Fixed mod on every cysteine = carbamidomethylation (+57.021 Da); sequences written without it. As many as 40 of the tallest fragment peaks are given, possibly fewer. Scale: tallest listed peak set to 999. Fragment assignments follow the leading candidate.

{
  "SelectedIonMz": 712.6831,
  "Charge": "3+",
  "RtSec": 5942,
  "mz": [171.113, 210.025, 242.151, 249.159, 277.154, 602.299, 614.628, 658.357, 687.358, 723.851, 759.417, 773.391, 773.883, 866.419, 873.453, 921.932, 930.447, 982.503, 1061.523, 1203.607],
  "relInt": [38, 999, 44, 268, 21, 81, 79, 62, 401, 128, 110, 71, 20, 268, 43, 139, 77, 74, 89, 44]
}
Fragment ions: 249.159 [a(2)]; 277.154 [b(2)]; 723.851 [y(12)++]; 773.391 [y(13)++]; 866.419 [y(15)++]; 921.932 [y(16)-NH3++]; 930.447 [y(16)++]; 982.503 [y(8)]
Rank 1: IYQGEVSTFEPRPDQNQK
Assignment confidence: probable
Modified residues: none
Chemical formula: C93H142N26O32
Explained intensity: 34%
Backbone bonds with an ion: 5 of 17
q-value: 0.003
Species: Pseudomonas putida
Precursor neutral mass: 2135.027 Da
Stretches of unproven order: I1-Y2, G4-E5, S7-E10, P11-K18

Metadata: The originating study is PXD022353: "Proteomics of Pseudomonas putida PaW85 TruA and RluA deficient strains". Sample source (organism): Pseudomonas putida KT2440. Conditions of this sample: strain: PaW85 (KT2440 isogenic); material: whole cells; genotype: wild type; medium: M9 glucose + casamino acids; time: mid-log phase. Proteolysis: trypsin. The spectra were recorded on LTQ Orbitrap XL.